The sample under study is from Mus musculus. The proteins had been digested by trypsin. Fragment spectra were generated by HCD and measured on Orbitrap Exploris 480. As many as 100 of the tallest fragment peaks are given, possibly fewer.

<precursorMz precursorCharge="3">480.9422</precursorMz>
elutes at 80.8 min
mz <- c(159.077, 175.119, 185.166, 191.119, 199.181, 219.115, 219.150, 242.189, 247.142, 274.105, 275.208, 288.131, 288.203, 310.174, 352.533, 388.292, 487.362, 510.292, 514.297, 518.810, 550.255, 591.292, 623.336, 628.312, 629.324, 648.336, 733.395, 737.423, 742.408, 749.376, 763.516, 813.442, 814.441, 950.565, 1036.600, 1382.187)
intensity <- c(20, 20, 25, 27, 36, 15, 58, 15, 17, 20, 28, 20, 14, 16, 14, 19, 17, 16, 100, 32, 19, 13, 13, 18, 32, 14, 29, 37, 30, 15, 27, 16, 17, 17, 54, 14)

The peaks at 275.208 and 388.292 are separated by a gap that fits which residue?
The interval measures 113.084 and matches leucine or isoleucine (L/I), residue mass 113.084.

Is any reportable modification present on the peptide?
Nope.

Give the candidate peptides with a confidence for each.
GTFVSGEYLVIKK
Certainty: near certain, 99%

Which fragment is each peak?
1036.600 -> y9; 518.810 -> y9^2; 275.208 -> y2; 763.516 -> y6; 288.131 -> b3-H2O; 274.105 -> internal SGE; 159.077 -> b2; 388.292 -> y3; 487.362 -> y4; 510.292 -> y9-NH3^2

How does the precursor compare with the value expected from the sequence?
The m/z calculates to 480.9414, so the error is +1.6 ppm.